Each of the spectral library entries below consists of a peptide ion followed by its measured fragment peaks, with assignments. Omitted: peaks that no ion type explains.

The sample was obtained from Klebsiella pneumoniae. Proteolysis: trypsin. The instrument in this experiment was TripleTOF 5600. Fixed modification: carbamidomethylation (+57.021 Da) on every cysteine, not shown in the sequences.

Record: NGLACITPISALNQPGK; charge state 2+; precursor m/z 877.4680
129.103 : 32 "y1-H2O"; 147.113 : 13 "y1"; 172.072 : 42 "b2"; 204.135 : 11 "y2";
257.160 : 12 "a3"; 268.129 : 25 "b3-NH3"; 285.155 : 100 "b3"; 299.171 : 9 "internal ALN";
301.187 : 76 "y3"; 339.166 : 10 "b4-NH3"; 356.193 : 24 "b4"; 412.219 : 38 "y4-NH3";
543.287 : 13 "y5"; 1024.581 : 44 "y10"; 1125.629 : 13 "y11"
Confidence in the match: 99%